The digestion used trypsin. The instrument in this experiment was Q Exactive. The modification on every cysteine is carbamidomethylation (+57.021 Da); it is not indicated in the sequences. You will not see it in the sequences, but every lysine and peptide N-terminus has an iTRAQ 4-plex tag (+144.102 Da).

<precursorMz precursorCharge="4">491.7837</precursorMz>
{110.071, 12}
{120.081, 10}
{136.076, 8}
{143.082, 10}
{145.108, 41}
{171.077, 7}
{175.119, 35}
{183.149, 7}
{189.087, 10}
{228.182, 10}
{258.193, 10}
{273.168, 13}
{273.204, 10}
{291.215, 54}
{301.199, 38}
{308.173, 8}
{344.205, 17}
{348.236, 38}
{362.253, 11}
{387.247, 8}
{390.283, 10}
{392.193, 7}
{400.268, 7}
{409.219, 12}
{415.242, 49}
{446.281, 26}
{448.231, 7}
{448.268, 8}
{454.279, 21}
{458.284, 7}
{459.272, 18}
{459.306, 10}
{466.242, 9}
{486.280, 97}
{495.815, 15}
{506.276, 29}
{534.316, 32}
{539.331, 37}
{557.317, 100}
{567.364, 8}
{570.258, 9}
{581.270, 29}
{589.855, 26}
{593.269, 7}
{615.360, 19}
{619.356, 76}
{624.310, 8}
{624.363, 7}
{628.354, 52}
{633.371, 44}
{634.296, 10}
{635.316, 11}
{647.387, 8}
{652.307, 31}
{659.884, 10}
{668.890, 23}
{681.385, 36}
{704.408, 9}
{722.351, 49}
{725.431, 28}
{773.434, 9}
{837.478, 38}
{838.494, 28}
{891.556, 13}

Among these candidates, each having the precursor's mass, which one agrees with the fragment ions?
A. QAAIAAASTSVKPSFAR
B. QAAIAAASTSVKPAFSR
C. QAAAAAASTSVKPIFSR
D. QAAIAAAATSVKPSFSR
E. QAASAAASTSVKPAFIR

C, i.e. QAAAAAASTSVKPIFSR. Matched b and y ions stand at 4 for A, 5 for B, 17 for C, 5 for D and 5 for E.

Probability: 99%
Fragment matches: [(175.119, "y1"), (409.219, "y3"), (619.356, "y5"), (891.556, "y6"), (446.281, "y6^2"), (495.815, "y7^2"), (539.331, "y8^2"), (589.855, "y9^2"), (633.371, "y10^2"), (668.890, "y11^2"), (704.408, "y12^2"), (273.168, "b1"), (344.205, "b2"), (415.242, "b3"), (486.280, "b4"), (557.317, "b5"), (628.354, "b6"), (392.193, "y3-NH3"), (624.363, "y10-H2O^2"), (659.884, "y11-H2O^2"), (837.478, "y16-H2O^2"), (681.385, "b7-H2O"), (387.247, "a3"), (458.284, "a4"), (143.082, "internal AA"), (171.077, "internal ST-H2O"), (189.087, "internal ST"), (459.306, "internal SVK"), (120.081, "imm(F)"), (145.108, "cleaved tag")]